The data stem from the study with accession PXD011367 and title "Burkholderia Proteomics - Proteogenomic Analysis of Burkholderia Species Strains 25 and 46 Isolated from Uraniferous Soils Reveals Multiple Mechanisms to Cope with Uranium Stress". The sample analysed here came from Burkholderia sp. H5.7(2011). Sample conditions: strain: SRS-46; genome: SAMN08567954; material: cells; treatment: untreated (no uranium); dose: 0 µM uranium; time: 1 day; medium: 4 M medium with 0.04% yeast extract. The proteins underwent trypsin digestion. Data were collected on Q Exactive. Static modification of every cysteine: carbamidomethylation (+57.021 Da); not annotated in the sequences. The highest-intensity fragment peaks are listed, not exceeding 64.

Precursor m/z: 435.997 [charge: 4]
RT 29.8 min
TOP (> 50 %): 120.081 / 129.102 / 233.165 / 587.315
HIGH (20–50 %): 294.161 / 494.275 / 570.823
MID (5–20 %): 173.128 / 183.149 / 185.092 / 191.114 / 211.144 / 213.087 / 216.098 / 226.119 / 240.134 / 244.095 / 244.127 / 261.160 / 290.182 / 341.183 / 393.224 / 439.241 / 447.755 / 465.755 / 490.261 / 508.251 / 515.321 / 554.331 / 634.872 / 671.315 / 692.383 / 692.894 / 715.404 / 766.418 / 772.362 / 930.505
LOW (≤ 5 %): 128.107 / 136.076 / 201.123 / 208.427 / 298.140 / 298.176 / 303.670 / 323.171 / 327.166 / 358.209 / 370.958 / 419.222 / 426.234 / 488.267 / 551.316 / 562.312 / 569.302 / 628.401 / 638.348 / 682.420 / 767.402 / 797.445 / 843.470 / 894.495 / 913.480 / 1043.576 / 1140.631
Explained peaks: nothing assigned
Leading candidate: none found